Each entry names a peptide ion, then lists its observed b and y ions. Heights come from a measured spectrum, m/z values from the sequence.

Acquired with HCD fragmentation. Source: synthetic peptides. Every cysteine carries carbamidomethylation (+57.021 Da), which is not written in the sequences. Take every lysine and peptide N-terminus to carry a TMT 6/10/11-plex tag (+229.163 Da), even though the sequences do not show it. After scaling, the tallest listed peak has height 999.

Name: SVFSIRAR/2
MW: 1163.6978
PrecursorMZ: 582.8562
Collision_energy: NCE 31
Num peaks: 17
175.119 999 y(1)
246.156 390 y(2)
317.202 539 b(1)
402.257 120 y(3)
416.271 480 b(2)
424.759 80 y(7)^2
460.282 460 b(6)^2
495.800 410 b(7)^2
515.341 110 y(4)
563.339 390 b(3)
602.373 230 y(5)
650.371 340 b(4)
749.442 509 y(6)
763.455 280 b(5)
848.510 390 y(7)
919.556 370 b(6)
990.593 679 b(7)

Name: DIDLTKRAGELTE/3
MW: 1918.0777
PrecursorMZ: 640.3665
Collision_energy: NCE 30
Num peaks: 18
148.060 50 y(1)
249.108 110 y(2)
345.197 100 b(1)
362.192 10 y(3)
458.281 40 b(2)
566.830 20 y(8)^2
572.853 40 b(6)^2
573.308 569 b(3)
617.354 40 y(9)^2
650.903 30 b(7)^2
673.896 999 y(10)^2
686.392 10 b(4)
731.409 20 y(11)^2
779.454 30 b(10)^2
787.440 10 b(5)
787.951 90 y(12)^2
835.996 20 b(11)^2
886.520 20 b(12)^2

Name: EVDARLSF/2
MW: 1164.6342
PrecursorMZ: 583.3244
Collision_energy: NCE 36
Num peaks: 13
166.086 110 y(1)
253.118 100 y(2)
359.213 140 b(1)
400.727 190 b(5)^2
457.269 30 b(6)^2
458.281 110 b(2)
500.785 70 b(7)^2
522.303 10 y(4)
573.308 999 b(3)
593.341 829 y(5)
644.345 120 b(4)
708.367 30 y(6)
807.436 80 y(7)